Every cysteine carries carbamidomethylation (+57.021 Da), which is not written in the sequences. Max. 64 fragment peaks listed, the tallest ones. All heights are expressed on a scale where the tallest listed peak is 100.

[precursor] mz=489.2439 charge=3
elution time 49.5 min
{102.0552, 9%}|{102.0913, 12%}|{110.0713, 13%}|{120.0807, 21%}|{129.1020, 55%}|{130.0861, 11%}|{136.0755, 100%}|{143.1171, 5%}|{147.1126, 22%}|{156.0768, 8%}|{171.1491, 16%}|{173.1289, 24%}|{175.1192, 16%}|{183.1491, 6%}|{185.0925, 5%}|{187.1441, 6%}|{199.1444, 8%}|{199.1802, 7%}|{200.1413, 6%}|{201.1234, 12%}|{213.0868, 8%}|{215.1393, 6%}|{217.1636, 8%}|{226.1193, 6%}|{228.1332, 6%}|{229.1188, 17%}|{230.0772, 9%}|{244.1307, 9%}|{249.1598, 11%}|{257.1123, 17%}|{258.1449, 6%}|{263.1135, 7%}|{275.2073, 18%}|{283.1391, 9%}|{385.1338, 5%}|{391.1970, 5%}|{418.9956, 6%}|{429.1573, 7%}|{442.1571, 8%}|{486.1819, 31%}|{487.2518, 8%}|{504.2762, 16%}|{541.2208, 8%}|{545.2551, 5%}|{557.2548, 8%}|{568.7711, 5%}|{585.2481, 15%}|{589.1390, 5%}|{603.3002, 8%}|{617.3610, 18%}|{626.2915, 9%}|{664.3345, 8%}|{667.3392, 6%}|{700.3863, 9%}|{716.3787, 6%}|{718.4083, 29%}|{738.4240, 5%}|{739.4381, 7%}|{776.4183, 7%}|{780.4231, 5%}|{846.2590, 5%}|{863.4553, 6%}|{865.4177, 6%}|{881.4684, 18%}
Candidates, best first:
- (+26.02)-TEGDGVYTLNDKK, 85%
Precursor mass error: +0.2 ppm; Measured neutral mass: 1464.710 Da
Fragment assignments: 102.0552 is immonium E, 129.1020 is y1-H2O, 130.0861 is y1-NH3, 136.0755 is immonium Y, 147.1126 is y1, 187.1441 is internal-TL-CO, 215.1393 is internal-TL, 228.1332 is internal-LN, 229.1188 is a2, 230.0772 is internal-ND, 244.1307 is y4-NH3^2+, 257.1123 is b2, 275.2073 is y2, 429.1573 is b4, 486.1819 is b5, 487.2518 is y4-NH3, 504.2762 is y4, 557.2548 is a6, 585.2481 is b6, 617.3610 is y5, 718.4083 is y6, 863.4553 is y7-H2O, 881.4684 is y7

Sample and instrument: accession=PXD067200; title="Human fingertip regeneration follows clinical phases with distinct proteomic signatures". Taxonomy: Homo sapiens. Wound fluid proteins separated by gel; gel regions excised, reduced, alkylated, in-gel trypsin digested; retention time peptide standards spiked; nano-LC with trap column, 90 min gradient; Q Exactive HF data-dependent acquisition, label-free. Sample details: material: wound fluid; clinical group: fingertip amputation wound; treatment: silicone finger cap. Protein digestion was performed with trypsin. Instrument = Q Exactive HF.